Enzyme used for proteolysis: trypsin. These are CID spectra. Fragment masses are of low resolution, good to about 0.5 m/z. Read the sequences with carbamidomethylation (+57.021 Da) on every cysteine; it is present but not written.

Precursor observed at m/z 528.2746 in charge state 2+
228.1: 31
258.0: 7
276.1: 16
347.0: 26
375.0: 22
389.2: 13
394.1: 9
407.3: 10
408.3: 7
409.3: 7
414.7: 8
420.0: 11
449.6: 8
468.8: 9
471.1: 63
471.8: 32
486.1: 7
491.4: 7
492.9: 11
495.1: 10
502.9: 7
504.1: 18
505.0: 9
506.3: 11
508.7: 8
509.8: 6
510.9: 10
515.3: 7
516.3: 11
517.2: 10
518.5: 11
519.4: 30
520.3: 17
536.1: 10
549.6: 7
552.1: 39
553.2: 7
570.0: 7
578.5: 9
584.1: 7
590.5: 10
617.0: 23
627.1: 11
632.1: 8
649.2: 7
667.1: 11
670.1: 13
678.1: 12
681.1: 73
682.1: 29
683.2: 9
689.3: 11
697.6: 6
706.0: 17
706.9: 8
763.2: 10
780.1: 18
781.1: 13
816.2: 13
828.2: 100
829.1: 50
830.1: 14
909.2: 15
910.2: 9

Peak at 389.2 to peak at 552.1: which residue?
Observed 162.9, residue mass 163.1, matched to tyrosine (Y).

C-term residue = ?
K (lysine).

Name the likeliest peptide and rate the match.
GGLFEYIEK (prob. 0.99)

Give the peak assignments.
- y2+, 276.1
- y3+, 389.2
- y4+, 552.1
- y5+, 681.1
- y6+, 828.2
- y6++, 414.7
- y7++, 471.1
- b3+, 228.1
- b4+, 375.0
- b5+, 504.1
- b6+, 667.1
- b7+, 780.1
- b8+, 909.2
- y2-H2O+, 258.0
- b5-H2O+, 486.1
- b6-H2O+, 649.2
- precursor-H2O++, 519.4
- y4+ isotope, 553.2
- y5+ isotope, 682.1
- y6+ isotope, 829.1
- b8+ isotope, 910.2

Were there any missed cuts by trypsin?
Missed sites: 0.